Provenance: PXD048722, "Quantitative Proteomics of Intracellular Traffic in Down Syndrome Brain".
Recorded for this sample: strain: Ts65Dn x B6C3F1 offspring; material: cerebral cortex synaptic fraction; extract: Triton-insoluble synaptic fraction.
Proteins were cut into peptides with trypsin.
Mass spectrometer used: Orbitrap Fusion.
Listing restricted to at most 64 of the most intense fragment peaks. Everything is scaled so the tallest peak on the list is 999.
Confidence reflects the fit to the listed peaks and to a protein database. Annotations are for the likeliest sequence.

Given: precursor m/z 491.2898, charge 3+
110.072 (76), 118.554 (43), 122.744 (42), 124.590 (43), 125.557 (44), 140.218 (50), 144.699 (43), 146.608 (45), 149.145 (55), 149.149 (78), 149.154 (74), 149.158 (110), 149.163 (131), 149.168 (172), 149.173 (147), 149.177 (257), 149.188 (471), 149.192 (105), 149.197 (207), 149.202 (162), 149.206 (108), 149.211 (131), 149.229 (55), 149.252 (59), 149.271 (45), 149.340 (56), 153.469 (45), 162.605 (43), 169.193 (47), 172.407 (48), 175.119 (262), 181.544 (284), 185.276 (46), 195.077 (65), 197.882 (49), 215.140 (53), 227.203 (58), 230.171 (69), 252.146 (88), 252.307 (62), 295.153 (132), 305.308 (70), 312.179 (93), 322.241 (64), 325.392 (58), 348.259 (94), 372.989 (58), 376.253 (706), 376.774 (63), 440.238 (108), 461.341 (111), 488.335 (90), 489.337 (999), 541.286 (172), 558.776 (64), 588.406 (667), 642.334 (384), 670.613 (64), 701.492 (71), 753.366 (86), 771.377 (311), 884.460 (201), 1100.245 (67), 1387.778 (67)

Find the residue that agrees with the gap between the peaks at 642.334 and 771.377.
The distance between the peaks is 129.043, which fits the residue mass of glutamate (E), 129.043.

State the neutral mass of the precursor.
Neutral mass: 1470.848 Da; formula: (m/z − 1.00728) × 3.

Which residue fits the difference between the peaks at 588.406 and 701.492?
Gap 113.086: leucine or isoleucine (L/I), residue mass 113.084.

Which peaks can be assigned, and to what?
{"y1+ +R": 175.119, "y2+ +H": 312.179, "y3+ +Q": 440.238, "y4+ +T": 541.286, "y5+ +T": 642.334, "y6+ +E": 771.377, "y7+ +L": 884.460, "b1+ +[TMTpro]-A": 376.253, "b2+ +I": 489.337, "b3+ +V": 588.406, "b4+ +L": 701.492, "y2-NH3+": 295.153, "y6-H2O+": 753.366, "a1+": 348.259, "a2+": 461.341, "imm H": 110.072}

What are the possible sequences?
[TMTpro]-AIVLETTQHR (0.99)

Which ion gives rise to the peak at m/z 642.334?
At m/z 642.334: y5+, corresponding to the last 5 residues (TTQHR), charge 1+.

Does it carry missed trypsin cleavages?
No missed sites.

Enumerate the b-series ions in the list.
b1, b2, b3 and b4.

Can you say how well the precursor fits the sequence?
By calculation the m/z is 491.2899, which means an error of -0.2 ppm.